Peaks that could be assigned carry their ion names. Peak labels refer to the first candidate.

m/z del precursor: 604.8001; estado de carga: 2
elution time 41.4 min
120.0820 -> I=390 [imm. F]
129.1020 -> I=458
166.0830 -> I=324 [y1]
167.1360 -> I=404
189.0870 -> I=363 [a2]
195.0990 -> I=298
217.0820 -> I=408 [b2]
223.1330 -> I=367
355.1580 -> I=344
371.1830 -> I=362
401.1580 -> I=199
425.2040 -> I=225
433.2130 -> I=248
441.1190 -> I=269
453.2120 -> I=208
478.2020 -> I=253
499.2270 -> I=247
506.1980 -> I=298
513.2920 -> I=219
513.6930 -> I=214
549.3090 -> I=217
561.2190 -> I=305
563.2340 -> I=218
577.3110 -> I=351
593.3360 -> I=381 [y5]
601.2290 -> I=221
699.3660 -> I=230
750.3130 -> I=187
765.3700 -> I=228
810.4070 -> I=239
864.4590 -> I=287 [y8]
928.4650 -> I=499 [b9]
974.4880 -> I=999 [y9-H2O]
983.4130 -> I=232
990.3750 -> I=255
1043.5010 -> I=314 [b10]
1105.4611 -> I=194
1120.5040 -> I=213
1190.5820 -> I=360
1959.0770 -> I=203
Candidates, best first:
  SEQGDVKLADF	very strong, 99%
Modifications: none
Molecular formula: C52H81N13O20
Calculated monoisotopic mass: 1207.5721 Da
Precursor error: +11.2 ppm
Share of listed intensity explained: 32%
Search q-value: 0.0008
Residues the ladder does not order: S1-E2, G4-V6, K7-A9

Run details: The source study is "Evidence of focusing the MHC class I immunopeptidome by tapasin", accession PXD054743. Sample: Homo sapiens. Conditions of this sample: strain: LCL 721.220; material: B-lymphoblast cell line; genotype: HLA-B*44:02 with tapasin; extract: MHC class I immunoaffinity purified peptides, acid eluted; fraction: 7. The samples were not digested with a protease. The experiment used TripleTOF 5600 as its mass spectrometer.